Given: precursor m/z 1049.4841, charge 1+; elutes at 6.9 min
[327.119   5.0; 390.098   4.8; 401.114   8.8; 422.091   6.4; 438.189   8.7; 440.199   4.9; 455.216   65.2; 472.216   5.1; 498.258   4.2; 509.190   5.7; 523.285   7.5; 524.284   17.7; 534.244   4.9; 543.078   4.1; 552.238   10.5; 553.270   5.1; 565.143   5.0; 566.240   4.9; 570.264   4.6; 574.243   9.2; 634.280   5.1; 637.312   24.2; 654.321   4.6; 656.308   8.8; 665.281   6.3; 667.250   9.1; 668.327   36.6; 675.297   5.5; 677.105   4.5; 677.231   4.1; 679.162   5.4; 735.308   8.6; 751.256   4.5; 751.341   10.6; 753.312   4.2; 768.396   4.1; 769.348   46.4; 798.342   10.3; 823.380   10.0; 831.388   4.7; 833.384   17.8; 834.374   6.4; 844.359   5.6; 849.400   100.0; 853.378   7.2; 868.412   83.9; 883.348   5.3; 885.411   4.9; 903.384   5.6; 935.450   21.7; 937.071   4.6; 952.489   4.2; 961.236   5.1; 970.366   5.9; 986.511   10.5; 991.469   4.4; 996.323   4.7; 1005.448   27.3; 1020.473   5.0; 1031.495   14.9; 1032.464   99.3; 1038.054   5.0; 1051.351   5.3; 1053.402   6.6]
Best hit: AEPDNKNVY
P(correct): 99%
Modifications: none
Molecular formula: C45H68N12O17
Monoisotopic mass: 1048.4825 Da
Mass error: -5.4 ppm
Bonds covered: 5 of 8
Taxon: Homo sapiens
Residues the ladder does not order: A1-E2, P3-D4, K6-N7
Ion assignments: 455.216 internal PDNK; 472.216 internal DNKN; 509.190 b_5-H2O; 523.285 y_4; 637.312 y_5; 668.327 internal PDNKNV; 735.308 y_6-NH3; 751.341 b_7-H2O; 769.348 b_7; 831.388 y_7-H2O; 849.400 y_7; 868.412 b_8; 1031.495 p-H2O; 1032.464 p-NH3

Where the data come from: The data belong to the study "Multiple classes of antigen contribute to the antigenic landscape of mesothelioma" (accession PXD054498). This one is from Homo sapiens. Conditions of this sample: material: pleural effusion cells; clinical group: epithelioid malignant pleural mesothelioma; extract: HLA class I peptides (W6/32 immunoprecipitation). Undigested sample; no protease applied. The peptides were measured on Bruker Daltonics timsTOF series.